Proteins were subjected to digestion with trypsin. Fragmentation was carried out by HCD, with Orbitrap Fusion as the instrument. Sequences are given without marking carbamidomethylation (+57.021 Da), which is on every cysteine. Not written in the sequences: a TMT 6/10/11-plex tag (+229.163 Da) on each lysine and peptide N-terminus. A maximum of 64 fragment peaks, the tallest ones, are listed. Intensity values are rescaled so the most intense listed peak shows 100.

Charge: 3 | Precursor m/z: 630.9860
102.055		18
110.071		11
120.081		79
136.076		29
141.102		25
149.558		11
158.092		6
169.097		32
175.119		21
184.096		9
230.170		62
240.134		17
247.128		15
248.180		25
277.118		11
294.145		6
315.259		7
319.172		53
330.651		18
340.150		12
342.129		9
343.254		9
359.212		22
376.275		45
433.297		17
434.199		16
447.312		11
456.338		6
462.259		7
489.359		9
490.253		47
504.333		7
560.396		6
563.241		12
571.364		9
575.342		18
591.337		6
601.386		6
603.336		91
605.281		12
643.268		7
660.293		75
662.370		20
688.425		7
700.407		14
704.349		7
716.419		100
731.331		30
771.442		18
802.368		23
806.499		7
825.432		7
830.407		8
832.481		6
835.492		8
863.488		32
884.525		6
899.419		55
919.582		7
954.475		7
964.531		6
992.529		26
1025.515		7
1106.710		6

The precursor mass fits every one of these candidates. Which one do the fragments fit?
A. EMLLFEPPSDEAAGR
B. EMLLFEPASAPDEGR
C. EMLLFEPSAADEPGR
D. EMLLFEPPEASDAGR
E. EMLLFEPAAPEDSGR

The peptide is EMLLFEPAAPEDSGR (E). For the b and y ions, the match counts are 9 for A, 10 for B, 9 for C, 9 for D and 15 for E.

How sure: 0.99
What each peak is: imm. E = 102.055 | imm. F = 120.081 | PA-CO internal = 141.102 | y1-NH3 = 158.092 | PA internal = 169.097 | y1 = 175.119 | intact tag = 230.170 | PAA internal = 240.134 | FE internal = 277.118 | y3 = 319.172 | y6 2+ = 330.651 | PED internal = 342.129 | b1 = 359.212 | y4 = 434.199 | a2 = 462.259 | b2 = 490.253 | y5 = 563.241 | a3 = 575.342 | b3 = 603.336 | y6-NH3 = 643.268 | y6 = 660.293 | a4 = 688.425 | b4 = 716.419 | y7 = 731.331 | y8 = 802.368 | a5 = 835.492 | b5 = 863.488 | y9 = 899.419 | a6 = 964.531 | b6 = 992.529